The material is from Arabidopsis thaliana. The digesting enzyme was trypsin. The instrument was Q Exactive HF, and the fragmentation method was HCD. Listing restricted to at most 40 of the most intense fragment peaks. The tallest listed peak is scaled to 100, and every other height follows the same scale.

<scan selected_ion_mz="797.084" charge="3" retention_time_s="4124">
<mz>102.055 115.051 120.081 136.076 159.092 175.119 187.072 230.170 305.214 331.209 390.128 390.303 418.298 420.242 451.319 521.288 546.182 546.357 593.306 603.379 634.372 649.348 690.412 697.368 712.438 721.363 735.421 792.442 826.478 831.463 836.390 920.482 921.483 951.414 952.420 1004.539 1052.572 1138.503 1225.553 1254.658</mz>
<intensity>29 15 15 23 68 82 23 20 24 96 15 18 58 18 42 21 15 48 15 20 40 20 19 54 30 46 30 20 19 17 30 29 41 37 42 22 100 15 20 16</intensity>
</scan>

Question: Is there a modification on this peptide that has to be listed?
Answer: Yes. Mods: a TMTpro tag on the N-terminus.

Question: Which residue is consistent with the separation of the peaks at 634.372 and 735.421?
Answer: The gap amounts to 101.049; the matching residue is threonine (T) at residue mass 101.048.

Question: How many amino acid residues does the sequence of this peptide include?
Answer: Residues: 19.

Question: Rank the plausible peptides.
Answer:
  (+304.21)-DTITGETLSDPENPVVLER (secure)

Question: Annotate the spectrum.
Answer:
102.055  Imm-E
175.119  y_1
305.214  intact tag
420.242  b_1
521.288  b_2
634.372  b_3
712.438  y_6
735.421  b_4
792.442  b_5
826.478  y_7
921.483  b_6
1052.572  y_9
Probable second peptide in the scan: (+304.21)-LQGSGGDGGESWDDGAFDGVR/3 at m/z 796.03, with y_3 331.209, b_2 546.357, y_5 593.306, b_3 603.379, b_4 690.412, y_7 721.363, y_8 836.390, y_9 951.414